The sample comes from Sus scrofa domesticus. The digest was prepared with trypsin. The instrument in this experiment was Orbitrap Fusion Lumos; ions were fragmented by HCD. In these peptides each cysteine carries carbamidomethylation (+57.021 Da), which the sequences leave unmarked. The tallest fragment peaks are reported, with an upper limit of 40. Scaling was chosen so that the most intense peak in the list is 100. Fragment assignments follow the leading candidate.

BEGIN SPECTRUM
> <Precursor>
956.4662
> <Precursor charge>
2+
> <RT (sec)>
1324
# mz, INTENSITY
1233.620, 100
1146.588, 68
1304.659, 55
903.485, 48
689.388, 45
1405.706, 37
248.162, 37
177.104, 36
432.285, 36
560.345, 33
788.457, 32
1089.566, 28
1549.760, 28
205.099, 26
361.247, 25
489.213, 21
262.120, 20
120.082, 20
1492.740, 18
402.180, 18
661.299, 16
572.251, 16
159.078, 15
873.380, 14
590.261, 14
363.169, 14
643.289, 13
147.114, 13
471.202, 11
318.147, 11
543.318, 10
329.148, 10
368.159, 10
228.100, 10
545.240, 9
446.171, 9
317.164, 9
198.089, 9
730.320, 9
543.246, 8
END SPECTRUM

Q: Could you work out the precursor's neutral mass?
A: (m/z − 1.00728) × 2 = 1910.918 Da.

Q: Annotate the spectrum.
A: y11 (1233.620), y10 (1146.588), y12 (1304.659), y8 (903.485), y6 (689.388), y13 (1405.706), y2 (248.162), a2 (177.104), y4 (432.285), y5 (560.345), y7 (788.457), y9 (1089.566), y15 (1549.760), b2 (205.099), y3 (361.247), b6-H2O (489.213), b3 (262.120), Imm-F (120.082), y14 (1492.740), b5-H2O (402.180), b8-H2O (661.299), internal-GT (159.078), b7-H2O (590.261), b4 (363.169), y1 (147.114), y5-NH3 (543.318), internal-EQA (329.148), internal-SGWD (446.171)

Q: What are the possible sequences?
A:
* GFGTGSTASGWDVEQALTK [99%]